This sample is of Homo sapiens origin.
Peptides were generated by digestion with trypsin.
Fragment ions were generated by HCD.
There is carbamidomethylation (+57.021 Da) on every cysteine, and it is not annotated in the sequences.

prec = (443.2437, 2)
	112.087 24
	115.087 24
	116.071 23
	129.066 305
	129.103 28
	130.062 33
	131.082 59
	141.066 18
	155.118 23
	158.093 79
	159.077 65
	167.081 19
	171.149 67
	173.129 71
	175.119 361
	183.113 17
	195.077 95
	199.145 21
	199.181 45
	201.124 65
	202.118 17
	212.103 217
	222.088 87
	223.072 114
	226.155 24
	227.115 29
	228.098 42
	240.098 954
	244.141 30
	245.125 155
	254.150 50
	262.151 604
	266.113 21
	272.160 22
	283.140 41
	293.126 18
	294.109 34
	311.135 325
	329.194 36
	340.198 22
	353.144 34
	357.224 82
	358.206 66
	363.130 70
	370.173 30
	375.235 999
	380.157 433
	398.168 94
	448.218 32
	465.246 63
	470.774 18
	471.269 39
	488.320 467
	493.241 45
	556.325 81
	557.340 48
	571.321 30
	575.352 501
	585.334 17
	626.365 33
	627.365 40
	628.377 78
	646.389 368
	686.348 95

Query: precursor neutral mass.
That works out to 884.473 Da: (m/z − 1.00728) × 2.

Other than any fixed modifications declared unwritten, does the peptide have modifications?
Yes. The peptide carries the following: cyclisation to pyroglutamate on the N-terminus.

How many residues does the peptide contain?
Number of residues: 8.

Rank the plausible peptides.
(pyro)-QQASIISR
How sure: 99%
Runners-up: none in contention

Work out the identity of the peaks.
{"y1": 175.119, "y2": 262.151, "y3": 375.235, "y4": 488.320, "y5": 575.352, "y6": 646.389, "b2": 240.098, "b3": 311.135, "b4": 398.168, "y1-NH3": 158.093, "y2-H2O": 244.141, "y2-NH3": 245.125, "y3-H2O": 357.224, "y3-NH3": 358.206, "y5-H2O": 557.340, "y6-H2O": 628.377, "b2-H2O": 222.088, "b2-NH3": 223.072, "b3-H2O": 293.126, "b3-NH3": 294.109, "b4-H2O": 380.157, "b5-H2O": 493.241, "a2": 212.103, "a3": 283.140, "a4": 370.173, "int. AS-CO": 131.082, "int. AS-H2O": 141.066, "int. AS": 159.077, "int. SI-CO": 173.129, "int. SI-H2O": 183.113, "int. SI": 201.124, "int. ASI-H2O": 254.150, "int. ASI": 272.160, "Imm-R-NH3": 112.087}

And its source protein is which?
Intraflagellar transport protein 81 homolog (IFT81, Q8WYA0), residues 346 to 353.